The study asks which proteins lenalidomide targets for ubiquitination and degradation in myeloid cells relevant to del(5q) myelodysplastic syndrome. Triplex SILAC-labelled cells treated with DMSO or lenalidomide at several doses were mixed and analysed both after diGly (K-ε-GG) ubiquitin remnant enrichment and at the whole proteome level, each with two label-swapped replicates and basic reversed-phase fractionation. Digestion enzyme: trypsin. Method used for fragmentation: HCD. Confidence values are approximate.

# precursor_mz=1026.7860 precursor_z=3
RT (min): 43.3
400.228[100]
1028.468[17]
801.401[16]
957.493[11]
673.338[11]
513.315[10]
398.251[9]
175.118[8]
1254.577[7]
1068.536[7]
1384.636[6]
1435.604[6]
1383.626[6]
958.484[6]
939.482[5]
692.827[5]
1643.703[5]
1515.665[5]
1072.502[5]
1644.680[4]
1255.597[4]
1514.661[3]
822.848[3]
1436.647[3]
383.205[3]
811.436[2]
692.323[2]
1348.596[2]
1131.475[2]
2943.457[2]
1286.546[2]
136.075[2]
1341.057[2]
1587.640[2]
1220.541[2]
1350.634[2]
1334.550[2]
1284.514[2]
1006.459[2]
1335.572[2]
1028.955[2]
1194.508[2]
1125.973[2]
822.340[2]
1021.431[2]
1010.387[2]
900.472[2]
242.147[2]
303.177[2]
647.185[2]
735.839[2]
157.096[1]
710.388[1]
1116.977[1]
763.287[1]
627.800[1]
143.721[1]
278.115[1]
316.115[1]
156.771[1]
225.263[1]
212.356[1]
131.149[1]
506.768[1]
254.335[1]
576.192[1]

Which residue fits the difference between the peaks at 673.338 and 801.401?
Difference 128.063, in line with glutamine (Q) (residue mass 128.059).

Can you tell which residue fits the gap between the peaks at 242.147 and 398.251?
Difference 156.104, in line with arginine (R) (residue mass 156.101).

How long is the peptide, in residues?
It contains 26 residues.

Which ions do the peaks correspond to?
int GV (157.10), y1 (175.12), b2 (242.15), y2 (303.18), y3-NH3 (383.21), b3 (398.25), y3 (400.23), y4 (513.32), b11++ (627.80), y5 (673.34), b12++ (692.32), b6 (710.39), y6 (801.40), b7 (811.44), y7 (900.47), b8 (939.48), y8 (957.49), b9 (1068.54), y9 (1072.50), y19-NH3++ (1125.97), b21-H2O++ (1194.51), b11 (1254.58), y11 (1334.55), y23++ (1341.06), b12 (1383.63), b12 isotope (1384.64), y12 (1435.60), b13 (1514.66), b13 isotope (1515.67), b14 (1643.70)

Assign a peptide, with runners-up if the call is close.
IQRPNTTQEGEEMETDM(ox)DGVQC(cam)IPQR [99%]

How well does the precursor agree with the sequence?
The m/z should be 1026.7902 in theory, so the error is -4.1 ppm.

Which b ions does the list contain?
b2, b3, b6, b7, b8, b9, b11, b12, b13 and b14.

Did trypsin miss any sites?
There are none.